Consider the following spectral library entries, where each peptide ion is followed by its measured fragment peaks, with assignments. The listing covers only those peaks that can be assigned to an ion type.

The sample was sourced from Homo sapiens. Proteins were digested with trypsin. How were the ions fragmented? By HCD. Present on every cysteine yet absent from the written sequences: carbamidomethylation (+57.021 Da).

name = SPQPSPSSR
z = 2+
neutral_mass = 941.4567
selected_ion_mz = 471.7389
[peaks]
101.072 Th / 0.34 (immonium Q)
112.088 Th / 0.03 (immonium R-NH3)
157.098 Th / 0.16 (a2)
158.093 Th / 0.03 (y1-NH3)
175.120 Th / 0.12 (y1)
185.093 Th / 0.16 (b2)
198.125 Th / 0.03 (int PQ-CO)
223.623 Th / 0.06 (y4(2+))
226.120 Th / 0.15 (int PQ)
295.142 Th / 0.04 (b3-H2O)
313.151 Th / 0.08 (b3)
370.690 Th / 0.18 (y7-H2O(2+))
428.220 Th / 0.04 (y8(2+))
429.213 Th / 0.04 (y4-NH3)
446.238 Th / 0.10 (y4)
533.272 Th / 0.10 (y5)
612.314 Th / 0.04 (y6-H2O)
630.323 Th / 1.00 (y6)
741.356 Th / 0.09 (y7-NH3)
758.382 Th / 0.14 (y7)
Posterior probability: 0.99

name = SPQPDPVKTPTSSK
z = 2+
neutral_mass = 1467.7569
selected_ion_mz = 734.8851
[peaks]
101.071 Th / 1.00 (immonium Q)
129.102 Th / 0.34 (y1-H2O)
130.086 Th / 0.06 (y1-NH3)
147.113 Th / 0.20 (y1)
157.097 Th / 0.22 (a2)
185.092 Th / 0.18 (b2)
213.088 Th / 0.06 (int PD)
216.135 Th / 0.05 (y2-H2O)
226.120 Th / 0.17 (int PQ)
234.144 Th / 0.40 (y2)
295.141 Th / 0.06 (b3-H2O)
313.148 Th / 0.20 (b3)
321.179 Th / 0.06 (y3)
426.272 Th / 0.05 (int PVKT)
472.772 Th / 0.19 (y9(2+))
519.278 Th / 0.21 (y5)
525.233 Th / 0.15 (b5)
578.815 Th / 0.23 (y11(2+))
602.322 Th / 0.06 (y6-H2O)
620.328 Th / 0.14 (y6)
633.841 Th / 0.17 (y12-H2O(2+))
634.331 Th / 0.32 (y12-NH3(2+))
691.370 Th / 0.10 (y13(2+))
725.885 Th / 0.16 (prec-H2O(2+))
726.375 Th / 0.05 (prec-NH3(2+))
748.429 Th / 0.06 (y7)
944.544 Th / 0.43 (y9)
1138.603 Th / 0.04 (y11-H2O)
1156.622 Th / 0.48 (y11)
Posterior probability: 0.99